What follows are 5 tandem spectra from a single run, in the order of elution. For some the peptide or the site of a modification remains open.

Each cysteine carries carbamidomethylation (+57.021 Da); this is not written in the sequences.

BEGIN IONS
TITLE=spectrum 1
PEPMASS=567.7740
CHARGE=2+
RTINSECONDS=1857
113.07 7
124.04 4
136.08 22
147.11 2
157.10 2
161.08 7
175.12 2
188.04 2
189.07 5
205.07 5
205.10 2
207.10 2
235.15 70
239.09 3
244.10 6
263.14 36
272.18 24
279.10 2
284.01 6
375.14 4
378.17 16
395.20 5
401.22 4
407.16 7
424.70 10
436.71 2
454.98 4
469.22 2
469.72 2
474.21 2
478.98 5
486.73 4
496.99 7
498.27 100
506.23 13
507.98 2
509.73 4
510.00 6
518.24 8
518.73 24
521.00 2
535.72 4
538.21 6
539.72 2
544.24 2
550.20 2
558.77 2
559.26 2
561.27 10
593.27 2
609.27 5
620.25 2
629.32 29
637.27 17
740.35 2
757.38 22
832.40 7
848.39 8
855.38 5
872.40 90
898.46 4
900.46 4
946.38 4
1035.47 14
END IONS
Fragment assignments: no assignments
Candidate peptides: unidentified
Observed mass: 1133.533 Da

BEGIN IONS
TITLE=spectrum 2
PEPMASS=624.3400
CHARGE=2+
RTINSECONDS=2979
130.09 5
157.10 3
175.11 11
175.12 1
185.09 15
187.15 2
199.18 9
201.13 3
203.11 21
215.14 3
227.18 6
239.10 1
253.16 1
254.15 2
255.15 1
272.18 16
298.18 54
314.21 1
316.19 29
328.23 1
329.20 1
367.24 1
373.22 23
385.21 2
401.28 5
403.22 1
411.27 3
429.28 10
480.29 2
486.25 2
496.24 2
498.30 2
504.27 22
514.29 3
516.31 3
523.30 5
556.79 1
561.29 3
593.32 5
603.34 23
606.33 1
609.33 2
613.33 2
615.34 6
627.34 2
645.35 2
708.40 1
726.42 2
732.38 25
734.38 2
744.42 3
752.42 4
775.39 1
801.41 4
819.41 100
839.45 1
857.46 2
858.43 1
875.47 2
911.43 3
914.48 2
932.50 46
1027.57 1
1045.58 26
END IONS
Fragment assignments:
819.41 y7
298.18 b3-H2O
932.50 y8
316.19 b3
1045.58 y9
732.38 y6
373.22 y3
603.34 y5
504.27 y4
203.11 b2
272.18 y2
185.09 b2-H2O
175.11 a2
429.28 b4
199.18 internal-LL-CO
227.18 internal-LL
615.34 precursor-H2O^2
401.28 a4
523.30 y9^2
801.41 y7-H2O
514.29 y9-H2O^2
744.42 b7
201.13 internal-LS
215.14 internal-TL
516.31 b5
411.27 b4-H2O
914.48 y8-H2O
726.42 b7-H2O
645.35 b6
498.30 b5-H2O
627.34 b6-H2O
486.25 y4-H2O
187.15 internal-TL-CO
857.46 b8-H2O
875.47 b8
328.23 internal-TLL
255.15 y2-NH3
1027.57 y9-H2O
175.12 y1
314.21 internal-LLS
Candidate peptides:
1. TTLLSEVMTPR [secure]
Modified residues: none
Intensity explained: 91%
Species: Homo sapiens
Observed mass: 1246.665 Da
Stretches of unproven order: none

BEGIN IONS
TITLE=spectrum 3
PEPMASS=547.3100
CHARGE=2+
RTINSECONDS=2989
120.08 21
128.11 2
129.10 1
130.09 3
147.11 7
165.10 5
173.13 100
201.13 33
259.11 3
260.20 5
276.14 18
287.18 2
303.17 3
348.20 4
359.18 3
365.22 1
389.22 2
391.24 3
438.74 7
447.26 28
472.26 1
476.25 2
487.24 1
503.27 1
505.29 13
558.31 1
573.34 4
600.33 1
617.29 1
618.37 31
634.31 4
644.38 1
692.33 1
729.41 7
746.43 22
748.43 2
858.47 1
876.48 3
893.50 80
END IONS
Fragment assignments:
173.13 a2
893.50 y7
201.13 b2
618.37 y5
447.26 y7^2
746.43 y6
120.08 immonium F
276.14 internal-FQ
505.29 y4
729.41 y6-NH3
147.11 y1
438.74 y7-NH3^2
260.20 y2
348.20 b3
359.18 internal-INM
391.24 y3
876.48 y7-NH3
130.09 y1-NH3
389.22 internal-IFQ
476.25 b4
129.10 y1-H2O
503.27 internal-FQIN
487.24 internal-QINM
472.26 internal-INMI
Candidate peptides:
1. SIFQINMIK [secure]
Modified residues: none
Intensity explained: 93%
Species: Homo sapiens
Observed mass: 1092.605 Da
Stretches of unproven order: S1-I2

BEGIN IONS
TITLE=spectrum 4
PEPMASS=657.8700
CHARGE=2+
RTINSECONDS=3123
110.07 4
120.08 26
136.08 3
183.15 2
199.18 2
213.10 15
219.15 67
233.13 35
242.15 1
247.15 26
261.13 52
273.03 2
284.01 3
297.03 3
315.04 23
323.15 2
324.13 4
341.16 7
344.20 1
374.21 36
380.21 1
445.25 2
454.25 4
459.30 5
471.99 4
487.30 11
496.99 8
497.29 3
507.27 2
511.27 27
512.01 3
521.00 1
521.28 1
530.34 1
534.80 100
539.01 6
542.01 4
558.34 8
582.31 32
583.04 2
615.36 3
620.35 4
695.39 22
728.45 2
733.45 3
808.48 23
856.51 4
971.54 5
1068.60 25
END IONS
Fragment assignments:
534.80 y10^2
219.15 a2
261.13 internal-PY
374.21 internal-PYL
233.13 internal-PY-CO
582.31 y6
511.27 y5
120.08 immonium F
247.15 b2
1068.60 y10
808.48 y8
695.39 y7
213.10 y2
487.30 internal-PYLI
558.34 internal-PYLIA
341.16 y3
971.54 y9
620.35 b5
110.07 immonium H
324.13 y3-NH3
454.25 y4
136.08 immonium Y
615.36 internal-PYLIAG
323.15 y3-H2O
344.20 b3
242.15 internal-IQ
Candidate peptides:
1. FVPYLIAGIQHG [secure]
Modified residues: none
Intensity explained: 86%
Species: Homo sapiens
Observed mass: 1313.725 Da
Stretches of unproven order: F1-V2, H11-G12

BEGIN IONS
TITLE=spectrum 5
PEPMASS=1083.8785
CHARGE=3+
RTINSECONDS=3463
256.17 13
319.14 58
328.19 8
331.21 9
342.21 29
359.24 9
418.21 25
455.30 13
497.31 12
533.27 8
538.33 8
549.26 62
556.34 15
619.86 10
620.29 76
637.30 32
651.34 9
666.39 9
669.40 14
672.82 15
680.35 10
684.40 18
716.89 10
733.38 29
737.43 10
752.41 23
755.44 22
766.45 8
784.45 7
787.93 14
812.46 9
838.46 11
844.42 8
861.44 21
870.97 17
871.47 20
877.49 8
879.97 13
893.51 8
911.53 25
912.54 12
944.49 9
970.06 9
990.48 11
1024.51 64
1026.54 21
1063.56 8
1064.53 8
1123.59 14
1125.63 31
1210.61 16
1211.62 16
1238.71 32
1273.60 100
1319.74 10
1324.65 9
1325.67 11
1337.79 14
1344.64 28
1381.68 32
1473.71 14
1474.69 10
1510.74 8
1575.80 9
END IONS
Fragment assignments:
620.29 y5
1024.51 y8
549.26 y4
319.14 y2
1238.71 b12
1381.68 y12
1125.63 b11
342.21 b3
733.38 y6
418.21 y3
911.53 b9
755.44 b7
861.44 y7
684.40 b6
1211.62 y10 iso1
1210.61 y10
556.34 b5
1337.79 b13
1123.59 y9
455.30 b4
737.43 b7-H2O
666.39 b6-H2O
812.46 b8
1324.65 y11
328.19 internal-DVI
538.33 b5-H2O
893.51 b9-H2O
Candidate peptides:
1. LDLLTQAGVDVIVLDSSQGNSVYQIAMVHY via the M+1 peak [uncertain]
2. LDLLTQAGVDVIVLDSSQ[Deamidated]GNSVYQIAMVHY [uncertain]
The 1 Da shift has two readings: isotope or deamidation.
Species: Homo sapiens
Observed mass: 3248.614 Da (M+1 peak)

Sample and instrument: The sample was sourced from Homo sapiens. Method used for fragmentation: HCD.